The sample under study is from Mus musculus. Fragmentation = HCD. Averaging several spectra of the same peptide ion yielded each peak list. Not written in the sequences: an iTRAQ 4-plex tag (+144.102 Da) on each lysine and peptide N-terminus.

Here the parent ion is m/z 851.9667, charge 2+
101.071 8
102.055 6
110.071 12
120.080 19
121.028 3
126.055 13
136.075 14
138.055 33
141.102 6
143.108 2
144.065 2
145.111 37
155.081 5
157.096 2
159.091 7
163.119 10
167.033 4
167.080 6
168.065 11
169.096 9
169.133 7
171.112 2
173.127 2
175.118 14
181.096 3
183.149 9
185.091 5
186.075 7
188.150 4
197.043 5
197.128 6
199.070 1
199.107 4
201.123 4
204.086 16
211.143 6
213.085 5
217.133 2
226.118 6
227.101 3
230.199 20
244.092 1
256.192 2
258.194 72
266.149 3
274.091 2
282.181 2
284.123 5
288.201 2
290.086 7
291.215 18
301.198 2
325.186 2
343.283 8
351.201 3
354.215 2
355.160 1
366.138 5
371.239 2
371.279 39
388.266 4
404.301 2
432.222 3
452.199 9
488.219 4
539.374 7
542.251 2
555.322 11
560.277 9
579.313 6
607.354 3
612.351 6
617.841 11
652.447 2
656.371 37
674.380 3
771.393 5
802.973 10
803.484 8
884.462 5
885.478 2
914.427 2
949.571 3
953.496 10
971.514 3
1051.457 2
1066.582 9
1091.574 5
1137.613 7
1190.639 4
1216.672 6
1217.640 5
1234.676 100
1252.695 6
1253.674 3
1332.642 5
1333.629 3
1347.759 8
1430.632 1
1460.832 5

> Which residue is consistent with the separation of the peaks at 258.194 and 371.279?
Gap 113.085: leucine or isoleucine (L/I), residue mass 113.084.

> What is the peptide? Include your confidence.
LIPALS[Phospho]LDTPSPVR - confident, 99%

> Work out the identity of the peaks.
int. PA-CO (141.102) | whole tag (145.111) | int. PS-CO (157.096) | int. PS-H2O (167.080) | int. PA (169.096) | int. PV-CO (169.133) | int. TP-CO (171.112) | y1 (175.118) | int. TP-H2O (181.096) | int. IP-CO (183.149) | int. PS (185.091) | int. PV (197.128) | int. TP (199.107) | int. IP (211.143) | a1 (230.199) | b1 (258.194) | int. IPA (282.181) | a2 (343.283) | y3-NH3 (354.215) | y3 (371.239) | b2 (371.279) | b4 (539.374) | y5 (555.322) | y12-H3PO4²⁺ (617.841) | b5 (652.447) | y6 (656.371) | y13-H3PO4²⁺ (674.380) | y7 (771.393) | p-H3PO4²⁺ (802.973) | p-H3PO4²⁺+i (803.484) | y8 (884.462) | y8+i (885.478) | b8-H3PO4 (949.571) | y9-H3PO4 (953.496) | y9 (1051.457) | y10-H3PO4 (1066.582) | y11-H3PO4 (1137.613) | b11-H3PO4 (1234.676) | y13-H3PO4 (1347.759)

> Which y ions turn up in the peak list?
y1, y3, y5, y6, y7, y8 and y9.

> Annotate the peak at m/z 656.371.
The ion observed at m/z 656.371 is y6. It represents the last 6 residues (TPSPVR), charge 1+.